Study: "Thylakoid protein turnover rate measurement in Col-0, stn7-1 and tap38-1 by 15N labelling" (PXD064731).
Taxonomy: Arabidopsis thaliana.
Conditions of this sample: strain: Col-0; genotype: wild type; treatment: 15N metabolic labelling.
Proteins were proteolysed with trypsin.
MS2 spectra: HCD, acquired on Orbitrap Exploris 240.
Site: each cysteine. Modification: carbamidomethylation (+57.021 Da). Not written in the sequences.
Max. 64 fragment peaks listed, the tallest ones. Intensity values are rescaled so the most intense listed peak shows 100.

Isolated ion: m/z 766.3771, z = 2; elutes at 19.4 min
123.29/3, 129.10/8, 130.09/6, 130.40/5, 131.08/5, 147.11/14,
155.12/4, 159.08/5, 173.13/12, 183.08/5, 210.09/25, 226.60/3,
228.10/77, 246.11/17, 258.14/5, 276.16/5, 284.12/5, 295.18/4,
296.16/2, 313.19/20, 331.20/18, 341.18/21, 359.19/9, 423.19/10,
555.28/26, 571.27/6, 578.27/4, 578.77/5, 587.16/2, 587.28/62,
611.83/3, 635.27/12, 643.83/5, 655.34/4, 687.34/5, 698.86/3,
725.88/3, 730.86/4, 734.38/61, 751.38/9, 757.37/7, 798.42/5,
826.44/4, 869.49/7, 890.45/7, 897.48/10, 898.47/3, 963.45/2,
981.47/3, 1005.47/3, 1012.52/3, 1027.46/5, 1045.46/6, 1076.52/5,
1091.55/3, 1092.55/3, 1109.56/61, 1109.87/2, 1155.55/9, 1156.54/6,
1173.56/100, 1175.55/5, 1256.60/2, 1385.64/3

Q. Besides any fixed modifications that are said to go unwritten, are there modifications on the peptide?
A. Yes, it has oxidation on M12.

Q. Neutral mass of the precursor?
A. First m/z − 1.00728, then × 2: 1530.740 Da.

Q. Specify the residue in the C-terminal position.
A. K, that is, lysine.

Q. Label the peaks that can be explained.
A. 1173.56 = y10; 228.10 = b3-H2O; 587.28 = y10^2; 734.38 = precursor-CH4SO^2; 1109.56 = b11; 555.28 = b11^2; 341.18 = b4-H2O; 331.20 = a4; 246.11 = b3; 147.11 = y1; 635.27 = y5; 423.19 = y3; 897.48 = b9; 359.19 = b4; 1155.55 = y10-H2O; 129.10 = y1-H2O; 890.45 = y7; 757.37 = precursor-H2O^2; 869.49 = a9; 1156.54 = y10-NH3; 130.09 = y1-NH3; 571.27 = y5-CH4SO; 1076.52 = y9; 159.08 = b2; 276.16 = y2; 798.42 = b8; 578.77 = y10-NH3^2; 258.14 = y2-H2O; 687.34 = y12^2; 643.83 = y11^2; 284.12 = int(PAD); 131.08 = a2; 655.34 = y12-CH4SO^2; 578.27 = y10-H2O^2; 730.86 = y13^2; 826.44 = y7-CH4SO; 1385.64 = b13; 1005.47 = y8; 611.83 = y11-CH4SO^2; 1092.55 = b11-H2O 13C; 698.86 = y13-CH4SO^2; 1091.55 = b11-H2O; 1256.60 = b12

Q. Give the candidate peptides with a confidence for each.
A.
- ASSIPADRVPDM[Oxidation]EK (near certain)

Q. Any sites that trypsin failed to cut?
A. Missed sites: 1, after R8.

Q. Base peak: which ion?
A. The signal at m/z 1173.56 corresponds to y10, namely the last 10 residues (PADRVPDMEK), charge 1+.